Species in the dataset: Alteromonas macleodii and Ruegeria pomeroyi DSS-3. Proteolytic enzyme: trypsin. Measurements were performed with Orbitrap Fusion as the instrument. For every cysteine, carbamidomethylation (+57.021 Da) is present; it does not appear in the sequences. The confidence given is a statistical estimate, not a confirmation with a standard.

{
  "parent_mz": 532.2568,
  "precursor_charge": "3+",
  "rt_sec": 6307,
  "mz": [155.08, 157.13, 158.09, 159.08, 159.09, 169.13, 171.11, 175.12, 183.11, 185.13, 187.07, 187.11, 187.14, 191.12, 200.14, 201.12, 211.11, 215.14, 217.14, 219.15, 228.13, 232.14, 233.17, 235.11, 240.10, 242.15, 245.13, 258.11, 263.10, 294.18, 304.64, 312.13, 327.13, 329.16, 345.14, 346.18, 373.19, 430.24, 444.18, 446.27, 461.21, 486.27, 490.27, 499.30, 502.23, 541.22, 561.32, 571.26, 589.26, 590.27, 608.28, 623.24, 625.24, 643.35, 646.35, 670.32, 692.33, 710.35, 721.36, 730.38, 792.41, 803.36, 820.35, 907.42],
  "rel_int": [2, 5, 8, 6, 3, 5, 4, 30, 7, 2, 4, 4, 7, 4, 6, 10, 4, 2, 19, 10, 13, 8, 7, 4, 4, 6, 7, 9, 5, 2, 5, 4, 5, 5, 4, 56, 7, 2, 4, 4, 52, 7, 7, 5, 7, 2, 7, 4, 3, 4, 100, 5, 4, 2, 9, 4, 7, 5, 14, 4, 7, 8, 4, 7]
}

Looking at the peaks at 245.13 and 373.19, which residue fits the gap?
Between the peaks lies a gap of 128.06, matching glutamine (Q), for which the residue mass is 128.06.

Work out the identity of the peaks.
175.12 is y(1), 232.14 is y(2), 346.18 is y(3), 461.21 is y(4), 608.28 is y(5), 304.64 is y(5)^2, 721.36 is y(6), 907.42 is y(8), 245.13 is b(2), 373.19 is b(3), 502.23 is b(4), 803.36 is b(7), 158.09 is y(1)-NH3, 329.16 is y(3)-NH3, 444.18 is y(4)-NH3, 590.27 is y(5)-H2O, 571.26 is b(5)-H2O, 670.32 is b(6)-H2O, 217.14 is a(2), 157.13 is int(AL-CO), 159.08 is int(DA-CO), 185.13 is int(AL), 187.07 is int(DA), 187.11 is int(SV), 235.11 is int(FD-CO), 240.10 is int(QE-H2O), 242.15 is int(LQ), 258.11 is int(QE), 263.10 is int(FD), 327.13 is int(QES-H2O), 345.14 is int(QES)

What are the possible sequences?
MLQESVDALFDNGR, secure, 99%

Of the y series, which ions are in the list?
y1, y2, y3, y4, y5, y6 and y8.

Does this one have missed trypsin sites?
No, none.